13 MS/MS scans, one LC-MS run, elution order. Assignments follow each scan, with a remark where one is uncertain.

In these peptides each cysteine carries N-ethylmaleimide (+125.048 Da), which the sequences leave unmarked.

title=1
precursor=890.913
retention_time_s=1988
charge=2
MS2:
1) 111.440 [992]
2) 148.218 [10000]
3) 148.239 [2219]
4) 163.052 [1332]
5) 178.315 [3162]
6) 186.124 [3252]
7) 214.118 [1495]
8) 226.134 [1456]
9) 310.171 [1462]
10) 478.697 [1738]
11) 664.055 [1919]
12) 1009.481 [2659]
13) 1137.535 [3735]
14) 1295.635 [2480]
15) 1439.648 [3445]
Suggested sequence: NVQGSSAGAGSGDFHVYK (0.90)
Intensity explained: 39% | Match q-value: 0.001
Fragment matches: 186.12 a2, 214.12 b2, 310.17 y2, 1009.48 y9, 1137.54 y11, 1439.65 y15

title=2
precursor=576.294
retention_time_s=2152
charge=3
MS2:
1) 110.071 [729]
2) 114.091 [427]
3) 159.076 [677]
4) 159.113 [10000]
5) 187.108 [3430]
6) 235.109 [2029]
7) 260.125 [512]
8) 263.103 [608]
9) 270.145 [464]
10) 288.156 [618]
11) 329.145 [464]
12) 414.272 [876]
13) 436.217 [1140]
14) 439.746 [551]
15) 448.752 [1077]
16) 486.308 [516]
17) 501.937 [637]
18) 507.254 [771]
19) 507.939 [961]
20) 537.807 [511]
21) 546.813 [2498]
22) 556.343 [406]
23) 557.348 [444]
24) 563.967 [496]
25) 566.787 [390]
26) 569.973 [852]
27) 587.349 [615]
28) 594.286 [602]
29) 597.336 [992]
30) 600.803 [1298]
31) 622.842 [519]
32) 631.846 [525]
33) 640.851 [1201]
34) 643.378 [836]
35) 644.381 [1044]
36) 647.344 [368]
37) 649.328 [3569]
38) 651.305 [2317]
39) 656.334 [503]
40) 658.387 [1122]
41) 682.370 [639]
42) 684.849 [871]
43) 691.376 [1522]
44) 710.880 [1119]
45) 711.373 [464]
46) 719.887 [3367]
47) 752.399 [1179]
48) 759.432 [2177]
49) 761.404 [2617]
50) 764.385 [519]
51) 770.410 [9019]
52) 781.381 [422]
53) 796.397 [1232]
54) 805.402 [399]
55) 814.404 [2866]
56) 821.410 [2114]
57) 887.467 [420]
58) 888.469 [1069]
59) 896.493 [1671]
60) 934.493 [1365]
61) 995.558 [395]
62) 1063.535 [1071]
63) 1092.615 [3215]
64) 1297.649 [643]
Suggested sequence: VSTAAPHEIGLGSASSSR (0.99)
Intensity explained: 41% | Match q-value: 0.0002
Fragment matches: 110.07 immonium H, 159.08 internal-SA, 159.11 a2, 187.11 b2, 260.13 internal-STA, 270.15 b3-H2O, 288.16 b3, 436.22 y4, 507.25 y5, 594.29 y6, 600.80 y12 2+, 649.33 y13 2+, 651.31 y7, 684.85 y14 2+, 764.39 y8, 805.40 y17-H2O 2+, 814.40 y17 2+, 821.41 y9, 934.49 y10, 1063.54 y11, 1297.65 y13

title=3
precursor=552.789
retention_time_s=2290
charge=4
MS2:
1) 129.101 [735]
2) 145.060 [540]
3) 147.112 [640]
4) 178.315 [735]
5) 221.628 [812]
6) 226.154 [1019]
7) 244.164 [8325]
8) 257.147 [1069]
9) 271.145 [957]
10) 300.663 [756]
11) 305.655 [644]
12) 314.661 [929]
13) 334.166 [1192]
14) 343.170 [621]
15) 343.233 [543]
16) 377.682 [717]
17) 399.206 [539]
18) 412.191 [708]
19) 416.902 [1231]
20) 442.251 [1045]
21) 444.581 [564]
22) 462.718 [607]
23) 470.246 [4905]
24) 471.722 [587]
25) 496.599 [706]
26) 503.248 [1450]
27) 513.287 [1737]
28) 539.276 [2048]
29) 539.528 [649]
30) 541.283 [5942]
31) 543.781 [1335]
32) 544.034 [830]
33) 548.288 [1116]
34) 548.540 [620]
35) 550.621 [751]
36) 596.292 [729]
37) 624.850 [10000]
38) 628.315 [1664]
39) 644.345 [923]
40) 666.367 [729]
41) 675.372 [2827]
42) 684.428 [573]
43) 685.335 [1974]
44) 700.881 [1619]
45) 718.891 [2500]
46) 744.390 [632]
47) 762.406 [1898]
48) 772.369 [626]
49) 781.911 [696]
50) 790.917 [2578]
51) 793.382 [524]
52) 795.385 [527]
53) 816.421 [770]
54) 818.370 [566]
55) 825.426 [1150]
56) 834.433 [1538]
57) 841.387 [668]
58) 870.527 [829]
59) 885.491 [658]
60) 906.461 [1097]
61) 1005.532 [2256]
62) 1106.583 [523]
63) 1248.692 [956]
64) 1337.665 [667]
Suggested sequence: GRGAGAASGSSTPSGHSVEVLVPK (0.99)
Intensity explained: 73% | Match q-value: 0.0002
Fragment matches: 129.10 y1-H2O, 145.06 internal-SG, 147.11 y1, 226.15 y2-H2O, 244.16 y2, 271.15 b7 2+, 305.66 b8-H2O 2+, 314.66 b8 2+, 334.17 b9-H2O 2+, 343.17 b9 2+, 343.23 y3, 377.68 b10-H2O 2+, 399.21 b5, 416.90 y12 3+, 442.25 a6, 470.25 b6, 471.72 b12-H2O 2+, 513.29 a7, 541.28 b7, 548.29 p-H2O 4+, 548.54 p-H2O 4+ M+1, 624.85 y12 2+, 628.32 b8, 666.37 y13-H2O 2+, 675.37 y13 2+, 684.43 y6, 685.34 b9, 718.89 y14 2+, 762.41 y15 2+, 772.37 b10, 781.91 y16-H2O 2+, 790.92 y16 2+, 818.37 b19-H2O 2+, 825.43 y17-H2O 2+, 834.43 y17 2+, 841.39 b11-H2O, 870.53 y8, 1248.69 y12

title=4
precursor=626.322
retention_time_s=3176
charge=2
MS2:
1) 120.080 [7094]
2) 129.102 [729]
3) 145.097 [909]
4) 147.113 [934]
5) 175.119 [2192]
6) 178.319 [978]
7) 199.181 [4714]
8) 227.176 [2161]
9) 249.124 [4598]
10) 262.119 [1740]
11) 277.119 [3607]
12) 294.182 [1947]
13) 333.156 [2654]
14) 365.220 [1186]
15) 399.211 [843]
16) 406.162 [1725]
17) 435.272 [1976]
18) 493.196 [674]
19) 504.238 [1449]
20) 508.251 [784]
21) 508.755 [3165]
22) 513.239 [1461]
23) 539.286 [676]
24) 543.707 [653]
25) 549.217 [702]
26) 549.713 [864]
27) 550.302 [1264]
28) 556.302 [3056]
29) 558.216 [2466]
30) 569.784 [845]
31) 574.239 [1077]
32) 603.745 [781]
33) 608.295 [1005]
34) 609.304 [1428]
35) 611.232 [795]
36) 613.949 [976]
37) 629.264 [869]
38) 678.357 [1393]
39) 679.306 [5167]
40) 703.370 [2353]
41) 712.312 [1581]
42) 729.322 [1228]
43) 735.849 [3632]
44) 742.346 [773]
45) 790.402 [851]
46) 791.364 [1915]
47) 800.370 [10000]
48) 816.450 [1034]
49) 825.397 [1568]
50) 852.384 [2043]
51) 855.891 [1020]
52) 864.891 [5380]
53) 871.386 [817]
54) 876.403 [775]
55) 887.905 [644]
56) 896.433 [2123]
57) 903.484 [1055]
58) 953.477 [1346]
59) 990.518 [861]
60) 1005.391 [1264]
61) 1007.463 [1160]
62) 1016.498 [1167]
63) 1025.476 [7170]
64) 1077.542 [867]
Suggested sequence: LIEALCAEHK (0.99)
Intensity explained: 21% | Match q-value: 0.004
Fragment matches: 129.10 y1-H2O, 147.11 y1, 199.18 a2, 227.18 b2, 504.24 y8-H2O 2+, 513.24 y8 2+, 569.78 y9 2+, 712.31 y5, 825.40 y6, 896.43 y7, 1007.46 y8-H2O, 1025.48 y8

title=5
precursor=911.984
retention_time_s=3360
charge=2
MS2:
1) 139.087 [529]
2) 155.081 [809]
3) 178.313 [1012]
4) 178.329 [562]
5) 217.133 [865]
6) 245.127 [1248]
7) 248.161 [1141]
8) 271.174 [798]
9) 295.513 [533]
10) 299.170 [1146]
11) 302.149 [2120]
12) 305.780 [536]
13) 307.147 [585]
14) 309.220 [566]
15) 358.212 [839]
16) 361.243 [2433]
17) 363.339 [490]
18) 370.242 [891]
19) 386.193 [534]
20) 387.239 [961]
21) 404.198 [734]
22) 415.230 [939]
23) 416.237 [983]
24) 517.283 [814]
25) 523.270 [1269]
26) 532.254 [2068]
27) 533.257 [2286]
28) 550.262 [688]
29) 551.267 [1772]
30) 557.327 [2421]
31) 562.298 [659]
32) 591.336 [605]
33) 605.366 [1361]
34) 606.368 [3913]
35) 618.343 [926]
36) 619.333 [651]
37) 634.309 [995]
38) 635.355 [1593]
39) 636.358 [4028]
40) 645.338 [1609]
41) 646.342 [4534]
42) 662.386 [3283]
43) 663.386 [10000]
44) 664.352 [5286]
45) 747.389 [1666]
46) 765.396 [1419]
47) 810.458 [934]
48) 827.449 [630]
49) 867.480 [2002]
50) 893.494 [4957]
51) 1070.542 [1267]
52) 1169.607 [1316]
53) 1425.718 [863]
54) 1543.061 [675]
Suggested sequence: AAGVVQQVQDAAQPVVDK (0.90)
Intensity explained: 10% | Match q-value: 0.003
Fragment matches: 271.17 a4, 299.17 b4, 557.33 y5, 827.45 y8, 1070.54 y10, 1169.61 y11, 1425.72 y13

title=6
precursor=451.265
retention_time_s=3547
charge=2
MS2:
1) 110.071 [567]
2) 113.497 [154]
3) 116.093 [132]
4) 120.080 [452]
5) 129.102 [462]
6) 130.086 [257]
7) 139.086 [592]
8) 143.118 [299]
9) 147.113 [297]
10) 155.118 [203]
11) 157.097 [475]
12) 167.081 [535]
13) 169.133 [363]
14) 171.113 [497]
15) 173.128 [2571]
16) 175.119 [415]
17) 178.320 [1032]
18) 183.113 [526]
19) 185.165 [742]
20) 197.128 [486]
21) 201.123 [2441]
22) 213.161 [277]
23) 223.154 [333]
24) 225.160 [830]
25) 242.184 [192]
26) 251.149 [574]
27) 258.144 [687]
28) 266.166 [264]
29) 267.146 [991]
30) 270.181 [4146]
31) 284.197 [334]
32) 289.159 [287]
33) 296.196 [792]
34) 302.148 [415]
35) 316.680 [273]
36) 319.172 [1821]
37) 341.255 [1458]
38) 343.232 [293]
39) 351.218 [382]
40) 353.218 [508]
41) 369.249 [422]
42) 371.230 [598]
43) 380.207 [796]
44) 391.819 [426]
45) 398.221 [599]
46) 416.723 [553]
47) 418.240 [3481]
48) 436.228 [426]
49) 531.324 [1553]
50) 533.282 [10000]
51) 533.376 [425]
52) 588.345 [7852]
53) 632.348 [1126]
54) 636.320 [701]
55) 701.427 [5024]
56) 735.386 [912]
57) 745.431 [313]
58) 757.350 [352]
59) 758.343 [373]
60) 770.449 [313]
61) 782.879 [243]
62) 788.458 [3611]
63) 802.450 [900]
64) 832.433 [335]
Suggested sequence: VGLVPFGGR (0.99)
Intensity explained: 33% | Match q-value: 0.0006
Fragment matches: 120.08 immonium F, 129.10 a2, 139.09 b2-H2O, 157.10 b2, 175.12 y1, 242.18 a3, 267.15 y5 2+, 270.18 b3, 289.16 y3, 302.15 internal-PFG, 316.68 y6 2+, 341.26 a4, 369.25 b4, 436.23 y4, 533.28 y5, 632.35 y6, 745.43 y7, 802.45 y8

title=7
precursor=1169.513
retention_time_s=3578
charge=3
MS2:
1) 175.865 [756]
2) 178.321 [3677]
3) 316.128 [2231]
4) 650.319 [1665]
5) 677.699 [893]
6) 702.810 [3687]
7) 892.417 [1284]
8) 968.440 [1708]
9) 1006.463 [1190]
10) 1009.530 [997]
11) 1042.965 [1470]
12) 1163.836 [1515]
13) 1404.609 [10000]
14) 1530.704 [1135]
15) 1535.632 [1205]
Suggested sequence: WEMPNERPEIASSQGASTMPDADGNNASGPSFR (0.60); anything else (0.40)
Fragment matches: 316.13 b2, 650.32 y6, 702.81 y14 2+, 892.42 b16 2+, 1006.46 y10, 1042.97 b19-H2O 2+, 1163.84 p-NH3 3+, 1404.61 y14, 1530.70 y30 2+, 1535.63 y15

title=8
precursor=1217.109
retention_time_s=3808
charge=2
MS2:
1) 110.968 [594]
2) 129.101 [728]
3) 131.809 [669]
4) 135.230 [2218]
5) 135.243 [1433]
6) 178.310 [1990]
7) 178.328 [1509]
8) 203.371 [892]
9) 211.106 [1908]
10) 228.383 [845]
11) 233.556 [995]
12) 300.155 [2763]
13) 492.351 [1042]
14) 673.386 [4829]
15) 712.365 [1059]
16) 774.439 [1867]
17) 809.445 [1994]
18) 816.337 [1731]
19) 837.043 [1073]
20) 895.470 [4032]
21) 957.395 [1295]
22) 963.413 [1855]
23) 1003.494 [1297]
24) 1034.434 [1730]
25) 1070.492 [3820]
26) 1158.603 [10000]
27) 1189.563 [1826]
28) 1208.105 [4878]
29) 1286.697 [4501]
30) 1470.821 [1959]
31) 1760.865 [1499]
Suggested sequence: [+42.0106]-SVAQTDGDFAIKPESATPTLNTK (0.90)
Intensity explained: 67% | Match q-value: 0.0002
Fragment matches: 129.10 y1-H2O, 211.11 b2-H2O, 300.16 b3, 673.39 y6, 774.44 y7, 809.45 y15 2+, 816.34 b8, 895.47 y17 2+, 963.41 b9, 1003.49 y19 2+, 1034.43 b10, 1158.60 y11, 1208.11 p-H2O 2+, 1286.70 y12, 1470.82 y14

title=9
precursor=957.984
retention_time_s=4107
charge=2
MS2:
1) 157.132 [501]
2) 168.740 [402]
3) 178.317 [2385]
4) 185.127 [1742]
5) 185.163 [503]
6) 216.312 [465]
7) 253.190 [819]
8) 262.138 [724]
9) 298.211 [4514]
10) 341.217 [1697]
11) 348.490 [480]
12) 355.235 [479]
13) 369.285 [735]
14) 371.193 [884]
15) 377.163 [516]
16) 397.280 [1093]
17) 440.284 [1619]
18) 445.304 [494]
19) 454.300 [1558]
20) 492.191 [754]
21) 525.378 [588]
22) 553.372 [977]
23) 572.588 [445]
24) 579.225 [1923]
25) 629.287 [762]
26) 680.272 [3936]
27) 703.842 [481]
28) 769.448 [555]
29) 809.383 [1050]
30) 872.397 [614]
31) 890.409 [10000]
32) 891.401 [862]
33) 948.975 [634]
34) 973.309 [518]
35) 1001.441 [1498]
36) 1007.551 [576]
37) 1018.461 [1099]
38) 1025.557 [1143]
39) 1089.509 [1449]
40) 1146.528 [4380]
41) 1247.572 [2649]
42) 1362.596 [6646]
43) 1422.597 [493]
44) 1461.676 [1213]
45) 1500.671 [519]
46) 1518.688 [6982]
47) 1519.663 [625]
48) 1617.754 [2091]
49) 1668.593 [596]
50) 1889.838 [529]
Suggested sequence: LAIVGVDTGAQPITSDDDK (0.99)
Intensity explained: 83% | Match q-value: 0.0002
Fragment matches: 157.13 a2, 185.13 b2, 262.14 y2, 298.21 b3, 341.22 internal-AIVG, 369.29 a4, 371.19 internal-VGVD, 377.16 y3, 397.28 b4, 454.30 b5, 492.19 y4, 525.38 a6, 553.37 b6, 579.23 y5, 680.27 y6, 769.45 b8, 809.38 y16 2+, 872.40 y8-H2O, 890.41 y8, 948.98 p-H2O 2+, 1001.44 y9-NH3, 1007.55 b11-H2O, 1018.46 y9, 1025.56 b11, 1089.51 y10, 1146.53 y11, 1247.57 y12, 1362.60 y13, 1461.68 y14, 1500.67 y15-H2O, 1518.69 y15, 1617.75 y16

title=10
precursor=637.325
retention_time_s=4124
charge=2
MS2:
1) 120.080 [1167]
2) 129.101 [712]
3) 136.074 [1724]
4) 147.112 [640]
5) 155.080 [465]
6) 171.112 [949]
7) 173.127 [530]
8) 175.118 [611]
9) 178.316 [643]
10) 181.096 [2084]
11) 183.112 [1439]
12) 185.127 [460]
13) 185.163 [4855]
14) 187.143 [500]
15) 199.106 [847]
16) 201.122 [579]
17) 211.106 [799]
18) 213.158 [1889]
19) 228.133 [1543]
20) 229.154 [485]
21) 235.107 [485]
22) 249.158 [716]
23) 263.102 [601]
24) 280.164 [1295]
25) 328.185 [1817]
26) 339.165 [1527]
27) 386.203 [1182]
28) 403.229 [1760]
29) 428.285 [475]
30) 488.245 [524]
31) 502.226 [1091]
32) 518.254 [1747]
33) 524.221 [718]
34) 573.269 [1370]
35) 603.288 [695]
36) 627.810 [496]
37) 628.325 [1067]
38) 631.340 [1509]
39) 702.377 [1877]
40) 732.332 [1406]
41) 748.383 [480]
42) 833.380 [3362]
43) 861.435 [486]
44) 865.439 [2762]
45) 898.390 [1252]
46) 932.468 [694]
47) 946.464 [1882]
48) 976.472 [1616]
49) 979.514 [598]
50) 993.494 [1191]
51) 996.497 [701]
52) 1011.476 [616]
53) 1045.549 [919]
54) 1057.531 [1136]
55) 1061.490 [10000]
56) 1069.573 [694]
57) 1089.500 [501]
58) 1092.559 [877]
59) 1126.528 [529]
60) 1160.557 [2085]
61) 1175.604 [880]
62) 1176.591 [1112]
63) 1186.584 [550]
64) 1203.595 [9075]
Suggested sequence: IVDLTECISR (0.99)
Intensity explained: 32% | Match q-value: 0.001
Fragment matches: 175.12 y1, 185.16 a2, 213.16 b2, 328.19 b3, 603.29 y4, 732.33 y5, 833.38 y6, 946.46 y7, 1061.49 y8, 1160.56 y9

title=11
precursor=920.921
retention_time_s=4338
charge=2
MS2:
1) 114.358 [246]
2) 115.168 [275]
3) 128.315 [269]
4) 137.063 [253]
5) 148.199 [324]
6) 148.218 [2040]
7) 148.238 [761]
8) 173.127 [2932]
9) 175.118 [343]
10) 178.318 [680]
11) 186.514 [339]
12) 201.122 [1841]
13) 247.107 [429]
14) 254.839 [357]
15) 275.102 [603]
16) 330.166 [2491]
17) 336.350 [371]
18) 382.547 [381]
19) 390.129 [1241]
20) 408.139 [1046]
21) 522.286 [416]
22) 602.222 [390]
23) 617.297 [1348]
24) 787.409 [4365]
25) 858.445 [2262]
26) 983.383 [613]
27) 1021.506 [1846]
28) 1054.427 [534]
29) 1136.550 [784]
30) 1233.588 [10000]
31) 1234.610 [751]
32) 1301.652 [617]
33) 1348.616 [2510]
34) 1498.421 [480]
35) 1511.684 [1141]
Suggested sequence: SIEYDPDYAPSWLER (0.99)
Intensity explained: 78% | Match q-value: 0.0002
Fragment matches: 173.13 a2, 175.12 y1, 201.12 b2, 330.17 b3, 390.13 internal-EYD-H2O, 408.14 internal-EYD, 617.30 y10 2+, 787.41 y6, 858.45 y7, 983.38 b8, 1021.51 y8, 1054.43 b9, 1136.55 y9, 1233.59 y10, 1348.62 y11, 1511.68 y12

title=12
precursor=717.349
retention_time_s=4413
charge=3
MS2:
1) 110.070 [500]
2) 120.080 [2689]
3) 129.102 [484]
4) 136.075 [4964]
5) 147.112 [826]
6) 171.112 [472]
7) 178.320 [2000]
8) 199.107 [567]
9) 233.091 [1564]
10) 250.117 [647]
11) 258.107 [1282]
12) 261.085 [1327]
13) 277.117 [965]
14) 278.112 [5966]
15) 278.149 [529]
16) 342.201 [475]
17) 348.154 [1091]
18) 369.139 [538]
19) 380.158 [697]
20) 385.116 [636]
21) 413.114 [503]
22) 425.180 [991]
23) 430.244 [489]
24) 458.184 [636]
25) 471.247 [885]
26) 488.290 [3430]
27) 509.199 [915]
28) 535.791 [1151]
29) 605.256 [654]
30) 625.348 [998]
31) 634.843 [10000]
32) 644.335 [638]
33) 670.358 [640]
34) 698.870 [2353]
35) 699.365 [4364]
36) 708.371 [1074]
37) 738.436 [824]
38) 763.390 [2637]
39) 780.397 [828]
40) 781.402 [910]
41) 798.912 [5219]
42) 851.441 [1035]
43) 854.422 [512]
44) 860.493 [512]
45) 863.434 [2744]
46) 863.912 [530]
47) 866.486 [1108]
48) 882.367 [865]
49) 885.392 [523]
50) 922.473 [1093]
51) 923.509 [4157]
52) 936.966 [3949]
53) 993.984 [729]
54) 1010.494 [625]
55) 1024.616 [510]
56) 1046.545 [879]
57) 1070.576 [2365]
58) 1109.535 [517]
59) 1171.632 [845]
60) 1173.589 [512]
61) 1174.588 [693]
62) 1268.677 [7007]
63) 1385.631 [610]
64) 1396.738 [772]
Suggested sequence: YNFEAEGAPTFGGALHPLMK (0.99)
Intensity explained: 71% | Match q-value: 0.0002
Fragment matches: 110.07 immonium H, 120.08 immonium F, 129.10 y1-H2O, 136.08 immonium Y, 147.11 y1, 171.11 internal-PT-CO, 199.11 internal-PT, 250.12 a2, 258.11 internal-AEG, 261.09 b2-NH3, 277.12 internal-FE, 278.11 b2, 278.15 y2, 348.15 internal-FEA, 425.18 b3, 488.29 y4, 535.79 y10 2+, 625.35 y5, 634.84 y12 2+, 670.36 y13 2+, 698.87 y14 2+, 738.44 y6, 763.39 y15 2+, 798.91 y16 2+, 854.42 y17-H2O 2+, 863.43 y17 2+, 866.49 y8, 882.37 b8, 923.51 y9, 993.98 y19 2+, 1070.58 y10, 1171.63 y11, 1268.68 y12, 1396.74 y14

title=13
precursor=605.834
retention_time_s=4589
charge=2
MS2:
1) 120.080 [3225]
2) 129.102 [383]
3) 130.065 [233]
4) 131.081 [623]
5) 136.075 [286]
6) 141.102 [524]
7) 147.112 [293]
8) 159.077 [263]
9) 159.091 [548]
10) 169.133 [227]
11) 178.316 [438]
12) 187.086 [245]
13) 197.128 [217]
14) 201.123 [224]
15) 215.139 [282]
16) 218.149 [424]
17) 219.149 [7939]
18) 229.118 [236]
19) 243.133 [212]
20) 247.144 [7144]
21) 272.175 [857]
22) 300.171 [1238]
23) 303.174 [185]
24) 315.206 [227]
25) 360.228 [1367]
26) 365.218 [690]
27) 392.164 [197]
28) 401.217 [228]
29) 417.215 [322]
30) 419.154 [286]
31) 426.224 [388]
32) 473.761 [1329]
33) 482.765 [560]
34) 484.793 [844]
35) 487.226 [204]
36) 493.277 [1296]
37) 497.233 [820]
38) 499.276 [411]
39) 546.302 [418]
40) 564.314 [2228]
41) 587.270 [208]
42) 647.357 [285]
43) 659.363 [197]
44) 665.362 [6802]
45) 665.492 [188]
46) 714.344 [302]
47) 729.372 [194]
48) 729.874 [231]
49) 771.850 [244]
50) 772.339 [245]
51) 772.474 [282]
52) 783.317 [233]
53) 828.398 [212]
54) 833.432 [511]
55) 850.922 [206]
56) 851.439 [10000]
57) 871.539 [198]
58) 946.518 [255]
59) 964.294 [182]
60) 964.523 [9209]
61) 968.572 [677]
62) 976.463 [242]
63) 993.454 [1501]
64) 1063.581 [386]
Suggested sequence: FVIWTAGAFAK (0.99)
Intensity explained: 82% | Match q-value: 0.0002
Fragment matches: 120.08 immonium F, 129.10 y1-H2O, 147.11 y1, 159.09 immonium W, 201.12 y2-NH3, 218.15 y2, 219.15 a2, 247.14 b2, 272.18 internal-IW-CO, 300.17 internal-IW, 360.23 b3, 365.22 y3, 401.22 internal-IWT, 417.22 y8-H2O 2+, 426.22 y8 2+, 473.76 y9-H2O 2+, 482.77 y9 2+, 493.28 y5, 546.30 b4, 564.31 y6, 647.36 b5, 665.36 y7, 833.43 y8-H2O, 851.44 y8, 946.52 y9-H2O, 964.52 y9

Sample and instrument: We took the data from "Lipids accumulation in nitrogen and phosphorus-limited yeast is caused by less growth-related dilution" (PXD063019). The study covers Yarrowia lipolytica and Rhodotorula toruloides. Conditions of this sample: strain: IFO0880; material: cells; method: label-free data-dependent acquisition, Orbitrap Fusion Lumos. Proteolytic enzyme: trypsin. The technique used to fragment the peptides was HCD.